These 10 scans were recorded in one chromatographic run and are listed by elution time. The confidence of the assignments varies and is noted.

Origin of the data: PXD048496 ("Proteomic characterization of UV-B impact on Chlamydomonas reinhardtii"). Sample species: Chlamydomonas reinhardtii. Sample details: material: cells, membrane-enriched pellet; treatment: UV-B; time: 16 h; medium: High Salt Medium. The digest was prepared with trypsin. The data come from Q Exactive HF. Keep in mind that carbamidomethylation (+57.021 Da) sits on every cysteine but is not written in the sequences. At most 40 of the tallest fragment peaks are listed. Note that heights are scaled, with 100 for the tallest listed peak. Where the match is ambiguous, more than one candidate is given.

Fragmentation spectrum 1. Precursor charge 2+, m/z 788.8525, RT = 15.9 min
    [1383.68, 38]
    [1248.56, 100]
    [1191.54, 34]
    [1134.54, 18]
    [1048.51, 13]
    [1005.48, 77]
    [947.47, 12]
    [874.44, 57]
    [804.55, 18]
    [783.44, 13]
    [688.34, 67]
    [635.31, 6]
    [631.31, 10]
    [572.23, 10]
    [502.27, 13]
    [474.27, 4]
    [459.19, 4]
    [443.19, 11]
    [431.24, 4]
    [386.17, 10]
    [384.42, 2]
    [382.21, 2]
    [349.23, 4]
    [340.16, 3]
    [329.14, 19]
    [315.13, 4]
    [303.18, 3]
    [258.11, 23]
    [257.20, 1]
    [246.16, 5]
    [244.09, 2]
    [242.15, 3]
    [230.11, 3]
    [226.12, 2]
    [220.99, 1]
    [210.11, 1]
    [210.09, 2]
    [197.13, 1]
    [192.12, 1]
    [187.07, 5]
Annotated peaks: 303.18 y(2) +QR, 431.24 y(3) +Q, 502.27 y(4) +A, 631.31 y(5) +E, 688.34 y(6) +G, 874.44 y(8) +SV, 1005.48 y(9) +M, 1191.54 y(11) +GE, 1248.56 y(12) +G, 187.07 b(2) +(fo)-SA, 258.11 b(3) +A, 329.14 b(4) +A, 386.17 b(5) +G, 443.19 b(6) +G, 572.23 b(7) +E, 230.11 a(3), 244.09 GGE internal, 315.13 AGGE internal
Interpretation: (fo)-SAAAGGEMSVGEAQQR
Assignment confidence: high, 90%
Also possible: n/a
Molecular formula: C61H101N21O26S | Calculated mass: 1575.6947 Da | Mass error: -2.7 ppm | Source protein: Uncharacterized protein (CHLRE_03g172950v5, A0A2K3DX78)

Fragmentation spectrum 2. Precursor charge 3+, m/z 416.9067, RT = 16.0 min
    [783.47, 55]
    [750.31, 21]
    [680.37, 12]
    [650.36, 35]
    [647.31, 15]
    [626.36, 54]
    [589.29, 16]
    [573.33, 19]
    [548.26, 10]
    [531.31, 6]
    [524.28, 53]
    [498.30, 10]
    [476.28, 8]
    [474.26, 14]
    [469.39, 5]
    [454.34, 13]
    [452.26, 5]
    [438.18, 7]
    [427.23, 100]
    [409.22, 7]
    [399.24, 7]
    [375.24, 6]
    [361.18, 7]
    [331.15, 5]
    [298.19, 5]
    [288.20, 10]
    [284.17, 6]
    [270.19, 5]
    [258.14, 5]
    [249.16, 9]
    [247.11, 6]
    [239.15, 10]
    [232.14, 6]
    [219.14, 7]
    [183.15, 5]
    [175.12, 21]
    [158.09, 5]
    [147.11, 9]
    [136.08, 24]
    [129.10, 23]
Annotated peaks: 147.11 y(1) +K, 284.17 y(2) +H, 498.30 y(4) +TL, 626.36 y(6) +GA, 476.28 y(9)^2 +EPV, 298.19 b(2) +(fo)-RL, 427.23 b(3) +E, 524.28 b(4) +P, 680.37 b(6) +VG, 129.10 y(1)-H2O, 409.22 b(3)-H2O, 474.26 b(9)-H2O^2, 270.19 a(2), 399.24 a(3)
Interpretation: (fo)-RLEPVGATLHK
Assignment confidence: moderate, 75%
Also possible: n/a

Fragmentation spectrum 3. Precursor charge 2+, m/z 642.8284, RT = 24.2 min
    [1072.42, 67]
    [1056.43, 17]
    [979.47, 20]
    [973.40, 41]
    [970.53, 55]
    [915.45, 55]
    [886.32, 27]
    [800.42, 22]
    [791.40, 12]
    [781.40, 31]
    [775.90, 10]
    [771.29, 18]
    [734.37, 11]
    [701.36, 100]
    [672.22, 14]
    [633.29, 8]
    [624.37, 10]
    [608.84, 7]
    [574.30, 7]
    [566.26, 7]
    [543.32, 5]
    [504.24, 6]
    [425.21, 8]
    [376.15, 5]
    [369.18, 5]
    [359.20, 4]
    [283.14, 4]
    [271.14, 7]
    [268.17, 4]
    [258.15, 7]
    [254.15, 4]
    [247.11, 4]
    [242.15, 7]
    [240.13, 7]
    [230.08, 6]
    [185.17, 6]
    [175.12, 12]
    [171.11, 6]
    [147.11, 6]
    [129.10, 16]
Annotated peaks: 147.11 y(1) +K, 781.40 y(6), 247.11 b(2) +(fo)-FA, 376.15 b(3) +E, 504.24 b(4) +K, 633.29 b(5) +E, 129.10 y(1)-H2O, 258.15 y(2)-NH3
Interpretation: (fo)-FAEKEYTIQK
Assignment confidence: very low, 35%
Also possible: n/a

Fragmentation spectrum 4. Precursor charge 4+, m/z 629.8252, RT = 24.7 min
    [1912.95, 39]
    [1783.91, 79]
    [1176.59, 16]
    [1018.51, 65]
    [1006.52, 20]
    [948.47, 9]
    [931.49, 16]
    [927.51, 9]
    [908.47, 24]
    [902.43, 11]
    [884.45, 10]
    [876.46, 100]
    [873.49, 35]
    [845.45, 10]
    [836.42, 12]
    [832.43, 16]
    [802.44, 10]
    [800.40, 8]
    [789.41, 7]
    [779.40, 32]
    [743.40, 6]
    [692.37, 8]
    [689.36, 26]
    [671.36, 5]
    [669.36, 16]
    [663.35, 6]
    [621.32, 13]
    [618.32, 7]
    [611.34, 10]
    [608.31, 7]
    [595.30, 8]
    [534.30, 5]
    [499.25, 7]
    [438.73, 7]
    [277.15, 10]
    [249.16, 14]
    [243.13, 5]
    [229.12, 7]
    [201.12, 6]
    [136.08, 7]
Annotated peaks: 534.30 y(4), 621.32 y(5) +S, 692.37 y(6) +A, 779.40 y(7) +S, 876.46 y(8) +P, 438.73 y(8)^2, 1176.59 y(11) +GDK, 1783.91 y(17), 595.30 y(17)^3, 1912.95 y(18) +E, 1006.52 y(19)^2 +V, 671.36 y(19)^3, 277.15 b(2) +YL, 948.47 b(18)^2, 249.16 a(2), 201.12 VE-CO internal, 229.12 VE internal, 608.31 PARPAN(deam) internal, 136.08 imm(Y)
Interpretation: YLVEVEPARPAN(deam)GDKPSASPVYR
Assignment confidence: moderate, 80%
Also possible: n/a

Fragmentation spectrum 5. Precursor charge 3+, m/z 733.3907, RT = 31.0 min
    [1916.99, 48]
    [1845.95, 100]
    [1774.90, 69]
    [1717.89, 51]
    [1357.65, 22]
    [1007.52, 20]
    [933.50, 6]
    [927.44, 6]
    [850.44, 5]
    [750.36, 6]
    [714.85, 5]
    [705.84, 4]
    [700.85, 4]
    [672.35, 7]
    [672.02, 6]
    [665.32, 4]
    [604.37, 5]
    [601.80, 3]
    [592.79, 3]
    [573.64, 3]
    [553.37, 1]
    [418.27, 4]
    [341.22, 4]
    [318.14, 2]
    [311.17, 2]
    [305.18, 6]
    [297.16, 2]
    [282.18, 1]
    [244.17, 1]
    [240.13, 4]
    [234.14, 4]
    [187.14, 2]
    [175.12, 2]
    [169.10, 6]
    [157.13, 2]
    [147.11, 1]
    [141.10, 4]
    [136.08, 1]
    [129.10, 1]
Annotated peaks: 147.11 y(1) +K, 234.14 y(2) +S, 305.18 y(3) +A, 418.27 y(4) +I, 604.37 y(6) +SV, 1717.89 y(17), 1774.90 y(18) +G, 1845.95 y(19) +A, 1916.99 y(20) +A, 1007.52 y(21)^2 +P, 282.18 b(3) +ALP, 129.10 y(1)-H2O, 850.44 y(17)-H2O^2, 157.13 a(2), 141.10 PA-CO internal, 169.10 PA internal, 240.13 PAA internal, 297.16 PAAG internal
Interpretation: ALPAAGPD(-h2o)GVRPPSPNDSVIASK
Assignment confidence: low, 40%
Also possible: ALPAAGPDGVRPPSPND(-h2o)SVIASK [very low, 35%]; ALPAAGPDGVRPPS(-h2o)PNDSVIASK [very low, 10%]
Source protein: Uncharacterized protein (CHLRE_12g519300v5, A8J635)

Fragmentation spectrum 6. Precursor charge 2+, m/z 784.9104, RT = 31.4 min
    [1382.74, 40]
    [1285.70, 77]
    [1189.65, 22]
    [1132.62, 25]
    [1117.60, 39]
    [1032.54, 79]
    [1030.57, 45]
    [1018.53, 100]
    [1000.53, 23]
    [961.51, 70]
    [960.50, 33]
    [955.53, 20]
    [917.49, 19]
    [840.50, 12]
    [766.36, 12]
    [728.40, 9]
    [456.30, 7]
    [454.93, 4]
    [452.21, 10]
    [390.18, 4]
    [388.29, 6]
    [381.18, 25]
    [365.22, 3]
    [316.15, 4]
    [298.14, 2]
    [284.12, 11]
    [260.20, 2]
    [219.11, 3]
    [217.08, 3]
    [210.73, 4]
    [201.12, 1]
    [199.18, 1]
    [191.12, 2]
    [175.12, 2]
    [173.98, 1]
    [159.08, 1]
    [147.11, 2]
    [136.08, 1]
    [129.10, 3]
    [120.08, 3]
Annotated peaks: 147.11 y(1) +K, 260.20 y(2) +L, 388.29 y(3) +K, 917.49 y(8), 1018.53 y(9) +T, 1117.60 y(10) +V, 1285.70 y(12) +PA, 1382.74 y(13) +P, 284.12 b(3) +(fo)-TGP, 381.18 b(4) +P, 452.21 b(5) +A, 129.10 y(1)-H2O, 1000.53 y(9)-H2O, 159.08 a(2), 201.12 VT internal, 365.22 PPAV internal
Interpretation: (fo)-TGPPAVTVEDADKLK
Assignment confidence: high, 85%
Also possible: n/a
Molecular formula: C68H113N17O25 | Calculated mass: 1567.8094 Da | Mass error: -2.0 ppm | Source protein: Protein disulfide-isomerase (PDI, O48949)

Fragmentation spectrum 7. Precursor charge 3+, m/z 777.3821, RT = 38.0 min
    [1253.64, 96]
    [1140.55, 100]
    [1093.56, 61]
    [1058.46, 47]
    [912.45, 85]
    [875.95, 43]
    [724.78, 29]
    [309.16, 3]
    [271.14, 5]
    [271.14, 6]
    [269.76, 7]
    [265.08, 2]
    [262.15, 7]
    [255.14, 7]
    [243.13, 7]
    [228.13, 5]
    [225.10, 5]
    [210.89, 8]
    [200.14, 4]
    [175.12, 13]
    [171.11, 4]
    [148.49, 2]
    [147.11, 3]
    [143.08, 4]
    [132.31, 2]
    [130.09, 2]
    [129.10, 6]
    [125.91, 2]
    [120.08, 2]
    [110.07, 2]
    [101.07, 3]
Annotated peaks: 175.12 y(1) +R, 912.45 y(8), 1140.55 y(10) +EV, 1253.64 y(11) +I, 143.08 b(2) +AA, 271.14 b(3) +Q, 1058.46 b(10)-H2O, 171.11 LG internal, 200.14 NL-CO internal, 228.13 NL internal, 243.13 IE internal, 101.07 imm(Q), 110.07 imm(H)
Interpretation: AAQNLGM(ox)TCLIEVHTEGELAR as its M+1 isotope
Assignment confidence: high, 90%
Also possible: n/a
Molecular formula: C96H161N29O34S2 | Calculated mass: 2328.1202 Da | Source protein: indole-3-glycerol-phosphate synthase (CHLRE_13g602350v5, A0A2K3D197)

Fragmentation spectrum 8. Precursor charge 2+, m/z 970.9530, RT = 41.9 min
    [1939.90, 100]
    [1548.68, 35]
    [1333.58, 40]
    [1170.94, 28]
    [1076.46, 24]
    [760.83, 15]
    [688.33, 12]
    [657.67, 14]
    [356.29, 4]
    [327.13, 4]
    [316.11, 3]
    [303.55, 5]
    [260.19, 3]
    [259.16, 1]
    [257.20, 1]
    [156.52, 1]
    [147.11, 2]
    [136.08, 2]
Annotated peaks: 147.11 y(1) +K, 260.19 y(2) +L, 316.11 b(3) +(fo)-SAE, 1076.46 b(9), 136.08 imm(Y)
Interpretation: (fo)-SAEFRAEQEAADNAYLK
Assignment confidence: low, 40%
Also possible: n/a

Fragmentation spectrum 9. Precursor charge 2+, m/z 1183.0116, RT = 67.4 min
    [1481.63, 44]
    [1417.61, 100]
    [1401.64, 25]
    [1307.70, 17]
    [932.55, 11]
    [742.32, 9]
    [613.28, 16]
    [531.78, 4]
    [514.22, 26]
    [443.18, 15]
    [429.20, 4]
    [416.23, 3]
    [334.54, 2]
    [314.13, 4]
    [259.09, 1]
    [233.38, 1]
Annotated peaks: 416.23 y(4), 1481.63 y(13), 314.13 b(3) +(ac)-AAE, 443.18 b(4) +E, 514.22 b(5) +A, 613.28 b(6) +V, 742.32 b(7) +E, 259.09 EE internal, 429.20 EEAV internal
Interpretation: (ac)-AAEEAVEAAPEAFEESM(ox)ESGPR
Assignment confidence: low, 40%
Also possible: n/a

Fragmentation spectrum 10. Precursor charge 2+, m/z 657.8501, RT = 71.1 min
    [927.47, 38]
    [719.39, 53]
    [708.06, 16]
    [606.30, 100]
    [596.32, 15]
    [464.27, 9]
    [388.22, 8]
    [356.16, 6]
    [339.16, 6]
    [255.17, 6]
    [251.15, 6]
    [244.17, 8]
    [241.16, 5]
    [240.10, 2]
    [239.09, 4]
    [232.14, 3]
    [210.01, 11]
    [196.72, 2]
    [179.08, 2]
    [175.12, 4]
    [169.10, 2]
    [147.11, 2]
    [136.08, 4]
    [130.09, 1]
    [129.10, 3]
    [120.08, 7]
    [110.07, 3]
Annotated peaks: 175.12 y(1) +R, 232.14 y(2) +G, 606.30 y(5) +PNY, 719.39 y(6) +L, 927.47 y(8) +AH, 241.16 b(2) +(fo)-VL, 388.22 b(3) +F, 596.32 b(5) +AH, 251.15 HL internal, 110.07 imm(H), 120.08 imm(F), 136.08 imm(Y)
Interpretation: (fo)-VLFAHLPNYGR
Assignment confidence: high, 90%
Also possible: n/a
Molecular formula: C62H91N17O15 | Calculated mass: 1313.6881 Da | Mass error: -1.8 ppm | Source protein: Clathrin heavy chain (CHLRE_02g101400v5, A0A2K3E2B8)